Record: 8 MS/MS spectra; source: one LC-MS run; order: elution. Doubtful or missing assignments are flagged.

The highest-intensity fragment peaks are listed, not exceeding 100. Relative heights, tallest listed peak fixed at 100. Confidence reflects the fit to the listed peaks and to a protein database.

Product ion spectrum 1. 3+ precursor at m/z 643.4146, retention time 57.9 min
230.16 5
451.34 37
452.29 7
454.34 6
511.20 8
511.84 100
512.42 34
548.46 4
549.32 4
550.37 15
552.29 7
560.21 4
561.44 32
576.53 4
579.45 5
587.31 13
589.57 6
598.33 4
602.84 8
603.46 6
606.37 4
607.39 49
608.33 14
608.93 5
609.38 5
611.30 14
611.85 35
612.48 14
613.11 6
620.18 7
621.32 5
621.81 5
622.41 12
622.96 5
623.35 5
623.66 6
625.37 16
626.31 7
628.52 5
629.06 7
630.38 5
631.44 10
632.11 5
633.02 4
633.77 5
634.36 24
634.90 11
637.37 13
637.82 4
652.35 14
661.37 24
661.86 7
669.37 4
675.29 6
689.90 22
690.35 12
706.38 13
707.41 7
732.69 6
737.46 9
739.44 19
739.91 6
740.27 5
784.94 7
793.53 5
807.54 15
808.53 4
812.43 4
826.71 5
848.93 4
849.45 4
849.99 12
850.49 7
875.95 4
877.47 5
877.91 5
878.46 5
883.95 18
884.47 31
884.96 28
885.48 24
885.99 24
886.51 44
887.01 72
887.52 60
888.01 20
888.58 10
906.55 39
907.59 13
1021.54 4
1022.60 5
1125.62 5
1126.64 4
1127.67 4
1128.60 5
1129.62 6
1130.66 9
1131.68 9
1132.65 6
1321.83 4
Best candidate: [TMTpro]-GK[TMTpro]IDVTVGVK[TMTpro]
P(correct): 99%
PTMs: a TMTpro tag on the N-terminus, a TMTpro tag on K2 and a TMTpro tag on K10 | Elemental formula: C69[13C]21H157N15[15N]6O23 | Precursor error: -3.5 ppm | Intensity explained: 30% | Protein's organism: Homo sapiens | Order not fixed by the main ion series: G1-I3
Assignments: y1 at 451.34, y1 M+1 at 452.29, y7++ at 511.20, y2 at 550.37, b5++ at 561.44, b6-H2O++ at 602.84, y3 at 607.39, y3 M+1 at 608.33, b6++ at 611.85, precursor-H2O+++ at 637.37, b7-H2O++ at 652.35, b7++ at 661.37, b8++ at 689.90, y4 at 706.38, y4 M+1 at 707.41, b9++ at 739.44, y5 at 807.54, y5 M+1 at 808.53, y6 at 906.55, y7 at 1021.54, b4 at 1022.60, b7 at 1321.83

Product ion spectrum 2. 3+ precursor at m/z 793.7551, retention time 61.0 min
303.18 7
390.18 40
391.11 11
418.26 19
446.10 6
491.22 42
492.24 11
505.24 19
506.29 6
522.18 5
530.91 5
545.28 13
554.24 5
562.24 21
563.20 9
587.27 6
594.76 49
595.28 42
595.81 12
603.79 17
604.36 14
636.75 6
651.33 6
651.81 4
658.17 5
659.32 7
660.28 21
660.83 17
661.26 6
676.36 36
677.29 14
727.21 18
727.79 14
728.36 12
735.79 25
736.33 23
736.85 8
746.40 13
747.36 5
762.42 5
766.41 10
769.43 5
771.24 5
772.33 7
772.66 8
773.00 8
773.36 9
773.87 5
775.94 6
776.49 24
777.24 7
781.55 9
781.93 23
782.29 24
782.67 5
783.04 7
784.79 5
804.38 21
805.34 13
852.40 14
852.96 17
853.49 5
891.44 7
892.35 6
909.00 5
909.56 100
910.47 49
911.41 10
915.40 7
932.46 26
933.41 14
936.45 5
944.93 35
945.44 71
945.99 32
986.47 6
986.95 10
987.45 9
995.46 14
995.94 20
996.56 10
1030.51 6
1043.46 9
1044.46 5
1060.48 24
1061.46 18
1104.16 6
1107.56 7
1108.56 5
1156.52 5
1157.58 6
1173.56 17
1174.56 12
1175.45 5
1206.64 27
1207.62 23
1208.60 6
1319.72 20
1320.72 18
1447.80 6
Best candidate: [TMTpro]-LSPGSYPTVIQQQNATSQR
P(correct): 99%
PTMs: a TMTpro tag on the N-terminus | Elemental formula: C96[13C]7H168N28[15N]2O34 | Precursor error: -3.4 ppm | Intensity explained: 58% | Protein's organism: Homo sapiens | Order not fixed by the main ion series: P3-S5, P7-T8, Q18-R19
Assignments: y2 at 303.18, y3 at 390.18, y3 M+1 at 391.11, b1 at 418.26, y4 at 491.22, y4 M+1 at 492.24, b2 at 505.24, b2 M+1 at 506.29, y9++ at 530.91, y5-NH3 at 545.28, y5 at 562.24, y5 M+1 at 563.20, y10++ at 587.27, b9-H2O++ at 594.76, b9++ at 603.79, y11++ at 636.75, b10-H2O++ at 651.33, b10++ at 660.28, y6 at 676.36, y6 M+1 at 677.29, y13++ at 735.79, b5 at 746.40, b5 M+1 at 747.36, y7 at 804.38, y7 M+1 at 805.34, b6-H2O at 891.44, b14++ or b6 at 909.56, y8-NH3 at 915.40, y8 at 932.46, y8 M+1 at 933.41, b15++ at 945.44, b16-H2O++ at 986.47, b16++ at 995.46, y9-NH3 at 1043.46, y9-NH3 M+1 at 1044.46, y9 at 1060.48, y9 M+1 at 1061.46, b8 at 1107.56, b8 M+1 at 1108.56, y10-NH3 at 1156.52, y10 at 1173.56, y10 M+1 at 1174.56, b9 at 1206.64, b9 M+1 at 1207.62, b10 at 1319.72, b10 M+1 at 1320.72, b11 at 1447.80

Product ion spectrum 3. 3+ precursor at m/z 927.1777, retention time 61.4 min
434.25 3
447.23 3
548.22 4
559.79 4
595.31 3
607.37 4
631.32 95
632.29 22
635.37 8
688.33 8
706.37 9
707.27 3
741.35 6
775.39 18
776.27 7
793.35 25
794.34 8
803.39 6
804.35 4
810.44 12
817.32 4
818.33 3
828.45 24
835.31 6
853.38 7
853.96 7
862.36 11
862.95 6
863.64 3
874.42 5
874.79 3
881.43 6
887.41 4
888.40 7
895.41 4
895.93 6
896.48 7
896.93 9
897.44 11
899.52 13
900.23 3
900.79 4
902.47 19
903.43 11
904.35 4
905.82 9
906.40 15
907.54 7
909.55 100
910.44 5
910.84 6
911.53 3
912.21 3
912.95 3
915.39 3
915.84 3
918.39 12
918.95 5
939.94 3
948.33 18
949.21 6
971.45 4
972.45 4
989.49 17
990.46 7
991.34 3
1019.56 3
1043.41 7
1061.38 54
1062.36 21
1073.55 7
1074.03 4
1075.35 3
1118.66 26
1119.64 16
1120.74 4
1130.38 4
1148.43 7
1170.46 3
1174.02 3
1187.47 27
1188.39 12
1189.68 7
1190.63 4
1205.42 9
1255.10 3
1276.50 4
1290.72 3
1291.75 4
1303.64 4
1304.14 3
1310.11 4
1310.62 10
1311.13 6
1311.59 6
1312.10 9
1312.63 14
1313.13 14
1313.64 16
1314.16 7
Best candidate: [TMTpro]-ENSPAVSPTTNSTAPFGLK[TMTpro]PR
P(correct): 90%
PTMs: a TMTpro tag on the N-terminus and a TMTpro tag on K19 | Elemental formula: C110[13C]14H201N29[15N]4O38 | Precursor error: -1.7 ppm | Intensity explained: 19% | Protein's organism: Homo sapiens | Order not fixed by the main ion series: P4-A5, P8-T9, T10-S12, P15-R21
Assignments: b1 at 434.25, b2 at 548.22, b3 at 635.37, a5 at 775.39, b5 at 803.39, b5 M+1 at 804.35, b6 at 902.47, b6 M+1 at 903.43, b7 at 989.49, b7 M+1 at 990.46, y7 at 1118.66, y7 M+1 at 1119.64, b9 at 1187.47, b9 M+1 at 1188.39, y8 at 1189.68, y8 M+1 at 1190.63, y9 at 1290.72

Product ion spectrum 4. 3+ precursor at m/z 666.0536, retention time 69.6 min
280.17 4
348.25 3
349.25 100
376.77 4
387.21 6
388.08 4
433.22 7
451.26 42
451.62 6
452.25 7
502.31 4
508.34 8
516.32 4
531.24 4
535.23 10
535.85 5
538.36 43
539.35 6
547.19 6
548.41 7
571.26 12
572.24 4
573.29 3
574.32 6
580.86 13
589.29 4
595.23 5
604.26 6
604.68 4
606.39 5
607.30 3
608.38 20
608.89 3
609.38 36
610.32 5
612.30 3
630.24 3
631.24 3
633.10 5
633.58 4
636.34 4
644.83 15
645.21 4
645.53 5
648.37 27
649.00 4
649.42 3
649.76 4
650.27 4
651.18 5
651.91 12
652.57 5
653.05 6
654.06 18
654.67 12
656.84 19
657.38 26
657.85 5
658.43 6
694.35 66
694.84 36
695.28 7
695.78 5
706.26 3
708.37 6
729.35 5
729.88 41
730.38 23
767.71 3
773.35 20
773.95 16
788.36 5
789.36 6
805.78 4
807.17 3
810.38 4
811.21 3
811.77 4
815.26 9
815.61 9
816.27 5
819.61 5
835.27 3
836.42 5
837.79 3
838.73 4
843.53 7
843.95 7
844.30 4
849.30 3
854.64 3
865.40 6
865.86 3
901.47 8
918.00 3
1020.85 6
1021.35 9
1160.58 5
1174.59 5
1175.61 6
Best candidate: [TMTpro]-QNLQIC[Carbamidomethyl]VQVASK[TMTpro]
P(correct): 70%
Could also be: [TMTpro]-QNLQLC[Carbamidomethyl]VQVASK[TMTpro] (confidence 30%)
Assignments, taking the likeliest candidate: y1 at 451.26, y2 at 538.36, y2 M+1 at 539.35, b2 at 547.19, b7++ at 580.86, y3 at 609.38, y3 M+1 at 610.32, b8++ at 644.83, b9++ at 694.35, y4 at 708.37, b10++ at 729.88, b11++ or y11-H2O++ at 773.35, b4 at 788.36, y5 at 836.42, b5 at 901.47, b7 at 1160.58

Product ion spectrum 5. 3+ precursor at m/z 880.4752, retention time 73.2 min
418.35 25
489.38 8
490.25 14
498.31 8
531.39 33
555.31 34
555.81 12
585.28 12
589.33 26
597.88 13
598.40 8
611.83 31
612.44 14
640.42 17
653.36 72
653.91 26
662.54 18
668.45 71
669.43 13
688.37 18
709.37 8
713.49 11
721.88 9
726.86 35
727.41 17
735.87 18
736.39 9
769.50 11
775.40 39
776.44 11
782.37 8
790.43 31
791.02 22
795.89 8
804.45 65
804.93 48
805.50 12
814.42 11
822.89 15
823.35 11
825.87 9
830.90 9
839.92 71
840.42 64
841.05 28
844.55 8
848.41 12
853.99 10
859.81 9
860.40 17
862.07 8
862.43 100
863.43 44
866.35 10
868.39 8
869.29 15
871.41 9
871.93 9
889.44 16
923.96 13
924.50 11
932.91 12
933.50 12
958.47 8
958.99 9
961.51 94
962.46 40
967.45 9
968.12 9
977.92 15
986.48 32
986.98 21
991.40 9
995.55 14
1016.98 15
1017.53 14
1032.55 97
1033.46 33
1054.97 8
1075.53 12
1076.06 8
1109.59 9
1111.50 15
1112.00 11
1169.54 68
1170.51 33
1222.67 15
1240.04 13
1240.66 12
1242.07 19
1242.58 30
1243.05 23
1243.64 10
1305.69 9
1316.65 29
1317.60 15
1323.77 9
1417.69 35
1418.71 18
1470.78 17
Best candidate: [TMTpro]-LIHPTENITFHAVSSVVNNSR
P(correct): 99%
PTMs: a TMTpro tag on the N-terminus | Elemental formula: C110[13C]7H188N32[15N]2O35 | Precursor error: -4.3 ppm | Intensity explained: 61% | Protein's organism: Homo sapiens | Order not fixed by the main ion series: P4-E6, N18-R21
Assignments: b1 at 418.35, y4 at 490.25, b6++ at 498.31, b2 at 531.39, b7++ at 555.31, y11++ at 585.28, y5 at 589.33, b8++ at 611.83, a3 at 640.42, b9++ at 662.54, b3 at 668.45, b3 M+1 at 669.43, y6 at 688.37, y13++ at 709.37, b10-H2O++ at 726.86, b10++ at 735.87, y7 at 775.40, y7 M+1 at 776.44, b11++ at 804.45, y15++ at 822.89, b12++ at 839.92, y8 at 862.43, y8 M+1 at 863.43, b13++ at 889.44, b14++ at 933.50, y9 at 961.51, y9 M+1 at 962.46, y18++ at 986.48, b6 at 995.55, y10 at 1032.55, y10 M+1 at 1033.46, y19++ at 1054.97, b17++ at 1075.53, b7 at 1109.59, y20++ at 1111.50, y11 at 1169.54, y11 M+1 at 1170.51, b8 at 1222.67, y12 at 1316.65, y12 M+1 at 1317.60, b9 at 1323.77, y13 at 1417.69, y13 M+1 at 1418.71, b10 at 1470.78

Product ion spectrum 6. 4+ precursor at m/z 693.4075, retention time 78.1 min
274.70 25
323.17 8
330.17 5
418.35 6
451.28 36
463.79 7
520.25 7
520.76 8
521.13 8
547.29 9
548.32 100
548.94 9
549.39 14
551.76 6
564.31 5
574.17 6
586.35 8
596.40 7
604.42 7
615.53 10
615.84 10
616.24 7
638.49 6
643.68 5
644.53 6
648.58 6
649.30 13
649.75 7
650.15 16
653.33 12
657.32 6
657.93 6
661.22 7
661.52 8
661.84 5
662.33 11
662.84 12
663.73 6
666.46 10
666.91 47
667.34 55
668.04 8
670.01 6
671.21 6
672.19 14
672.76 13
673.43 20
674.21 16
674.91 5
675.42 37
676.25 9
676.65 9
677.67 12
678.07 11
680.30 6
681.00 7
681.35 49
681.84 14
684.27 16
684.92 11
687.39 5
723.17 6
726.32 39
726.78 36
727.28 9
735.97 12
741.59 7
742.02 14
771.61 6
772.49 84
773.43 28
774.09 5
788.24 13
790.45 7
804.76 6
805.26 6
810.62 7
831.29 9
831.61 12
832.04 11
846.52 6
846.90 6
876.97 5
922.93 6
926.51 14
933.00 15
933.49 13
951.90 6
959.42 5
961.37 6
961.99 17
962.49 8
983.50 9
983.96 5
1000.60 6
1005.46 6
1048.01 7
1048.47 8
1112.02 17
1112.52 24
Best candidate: [TMTpro]-LVSPAPGPGPQPHLVITEQPK[TMTpro]
P(correct): 99%
PTMs: a TMTpro tag on the N-terminus and a TMTpro tag on K21 | Elemental formula: C115[13C]14H210N28[15N]4O34 | Precursor error: -1.1 ppm | Intensity explained: 35% | Protein's organism: Homo sapiens | Order not fixed by the main ion series: V2-S3, P4-A5, P6-G7, P8-Q11, P12-I16, E18-Q19
Assignments: y2++ at 274.70, b1 at 418.35, y1 at 451.28, y2 at 548.32, b3-H2O at 586.35, b3 at 604.42, y14+++ at 615.84, b11++ at 653.33, y16+++ at 667.34, a4 at 673.43, y9++ or y17-H2O+++ at 684.92, b5 at 772.49, b5 M+1 at 773.43, b7 at 926.51, b16++ at 933.00, b17++ at 983.50, b19++ at 1112.52

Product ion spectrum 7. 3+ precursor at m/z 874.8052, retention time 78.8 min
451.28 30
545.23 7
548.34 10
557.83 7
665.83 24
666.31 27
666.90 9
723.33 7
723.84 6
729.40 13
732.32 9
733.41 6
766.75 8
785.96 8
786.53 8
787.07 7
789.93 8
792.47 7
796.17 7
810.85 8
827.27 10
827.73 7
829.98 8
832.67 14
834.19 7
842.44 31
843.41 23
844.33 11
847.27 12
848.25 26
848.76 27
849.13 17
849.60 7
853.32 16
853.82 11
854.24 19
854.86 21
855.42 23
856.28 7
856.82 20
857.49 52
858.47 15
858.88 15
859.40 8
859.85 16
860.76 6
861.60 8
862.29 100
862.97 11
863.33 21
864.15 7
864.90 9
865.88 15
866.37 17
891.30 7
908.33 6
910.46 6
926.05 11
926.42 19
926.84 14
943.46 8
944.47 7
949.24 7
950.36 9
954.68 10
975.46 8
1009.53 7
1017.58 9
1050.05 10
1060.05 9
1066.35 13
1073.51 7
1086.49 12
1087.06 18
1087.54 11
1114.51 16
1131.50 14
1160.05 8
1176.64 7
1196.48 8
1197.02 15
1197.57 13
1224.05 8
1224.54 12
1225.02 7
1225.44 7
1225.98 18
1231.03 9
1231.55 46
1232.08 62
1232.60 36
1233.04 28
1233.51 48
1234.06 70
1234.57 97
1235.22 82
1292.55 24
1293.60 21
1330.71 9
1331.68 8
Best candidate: [TMTpro]-GYGFITFSDSEC[Carbamidomethyl]AK[TMTpro]K[TMTpro]
P(correct): 90%
PTMs: a TMTpro tag on the N-terminus, carbamidomethylation on C12, a TMTpro tag on K14 and a TMTpro tag on K15 | Elemental formula: C100[13C]21H187N21[15N]6O34S | Precursor error: -1.7 ppm | Intensity explained: 11% | Protein's organism: Homo sapiens | Order not fixed by the main ion series: G1-F4, F7-S8, S10-E11, A13-K14
Assignments: y1 at 451.28, y4++ at 557.83, y7++ at 723.33, b4 at 729.40, b5 at 842.44, b6 at 943.46, y3 at 954.68, b14++ at 1086.49, y4 at 1114.51, b9 at 1292.55, b9 M+1 at 1293.60, y6 at 1330.71, y6 M+1 at 1331.68

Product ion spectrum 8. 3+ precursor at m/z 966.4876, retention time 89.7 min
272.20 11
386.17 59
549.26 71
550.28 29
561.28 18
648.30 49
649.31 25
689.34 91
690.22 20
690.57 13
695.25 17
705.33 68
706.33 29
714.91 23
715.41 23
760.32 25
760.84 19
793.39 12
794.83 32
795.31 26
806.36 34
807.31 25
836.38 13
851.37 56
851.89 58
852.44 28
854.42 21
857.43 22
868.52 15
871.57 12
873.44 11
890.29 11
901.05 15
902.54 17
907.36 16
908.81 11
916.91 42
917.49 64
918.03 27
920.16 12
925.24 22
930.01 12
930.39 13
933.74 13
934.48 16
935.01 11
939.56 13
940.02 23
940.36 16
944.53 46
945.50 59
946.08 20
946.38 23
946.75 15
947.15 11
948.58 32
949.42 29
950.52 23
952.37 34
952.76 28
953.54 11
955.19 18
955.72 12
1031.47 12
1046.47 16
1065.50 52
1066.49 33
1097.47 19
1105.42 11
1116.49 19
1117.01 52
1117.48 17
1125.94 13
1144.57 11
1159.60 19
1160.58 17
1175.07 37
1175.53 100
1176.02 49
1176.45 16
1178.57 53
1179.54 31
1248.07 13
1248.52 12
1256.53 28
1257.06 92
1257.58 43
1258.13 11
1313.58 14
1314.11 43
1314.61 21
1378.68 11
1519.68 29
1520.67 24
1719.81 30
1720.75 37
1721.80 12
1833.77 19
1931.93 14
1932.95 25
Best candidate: [TMTpro]-QQQPSASQSC[Carbamidomethyl]ISILVC[Carbamidomethyl]TGVYNPR
P(correct): 99%
PTMs: a TMTpro tag on the N-terminus, carbamidomethylation on C10 and carbamidomethylation on C16 | Elemental formula: C116[13C]7H202N34[15N]2O40S2 | Precursor error: -3.0 ppm | Intensity explained: 50% | Protein's organism: Homo sapiens | Order not fixed by the main ion series: Q1-Q2, P4-S5, S9-I11, S12-I13, P22-R23
Assignments: y2 at 272.20, y3 at 386.17, y4 at 549.26, y4 M+1 at 550.28, b2 at 561.28, y5 at 648.30, y5 M+1 at 649.31, b3 at 689.34, b3 M+1 at 690.22, y6 at 705.33, y6 M+1 at 706.33, b11++ at 760.32, b12-H2O++ at 794.83, y7 at 806.36, b13-H2O++ at 851.37, b5 at 873.44, b14++ at 916.91, b6 at 944.53, b7 at 1031.47, b16++ at 1046.47, y9 at 1065.50, y9 M+1 at 1066.49, b17++ at 1097.47, y20++ at 1105.42, b18-H2O++ at 1116.49, b8 at 1159.60, b19++ at 1175.53, y10 at 1178.57, y10 M+1 at 1179.54, b20++ at 1257.06, b21++ at 1314.11, y12 at 1378.68, b11 at 1519.68, b11 M+1 at 1520.67, b13 at 1719.81, b13 M+1 at 1720.75, b15 at 1931.93

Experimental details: Species sampled: Homo sapiens. Sample conditions: strain: Ramos; material: cells; extract: streptavidin enrichment of probe-labelled proteins (protein-directed ABPP); method: TMT multiplex, MS3, Orbitrap; multiplexed conditions: DMSO or competitors FWG-1A, FWG-1B, FWG-2A, FWG-2B (50 µM, 3 h) followed by alkyne probes FWG-3A, FWG-3B, FWG-4A, FWG-4B (10 µM, 1 h); fraction: 09. Cleavage enzyme: trypsin. Spectra were acquired by CID fragmentation. MS2 resolution: low (0.5 m/z tolerance).